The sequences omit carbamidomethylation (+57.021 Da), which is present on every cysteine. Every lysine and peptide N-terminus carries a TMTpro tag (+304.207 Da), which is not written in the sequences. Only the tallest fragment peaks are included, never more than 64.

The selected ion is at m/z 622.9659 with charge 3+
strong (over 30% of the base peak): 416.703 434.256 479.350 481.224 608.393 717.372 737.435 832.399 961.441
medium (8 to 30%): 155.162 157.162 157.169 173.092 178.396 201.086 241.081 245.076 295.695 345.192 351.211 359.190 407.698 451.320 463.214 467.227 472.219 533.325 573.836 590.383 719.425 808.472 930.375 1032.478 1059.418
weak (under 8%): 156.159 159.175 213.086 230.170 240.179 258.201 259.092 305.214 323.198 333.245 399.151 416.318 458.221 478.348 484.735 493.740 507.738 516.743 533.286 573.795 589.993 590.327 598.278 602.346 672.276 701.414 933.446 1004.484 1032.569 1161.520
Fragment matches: no ion series assigned
Possible sequences: not identified
Precursor neutral mass: 1865.876 Da

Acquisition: organism=Homo sapiens. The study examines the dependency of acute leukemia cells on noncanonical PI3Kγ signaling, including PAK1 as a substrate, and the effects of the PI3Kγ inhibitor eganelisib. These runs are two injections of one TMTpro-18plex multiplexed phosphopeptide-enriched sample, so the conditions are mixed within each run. Experimental condition: extract: phosphopeptide enrichment (Fe-NTA). The peptides result from digestion with trypsin. Data were collected with HCD fragmentation on Orbitrap Fusion Lumos.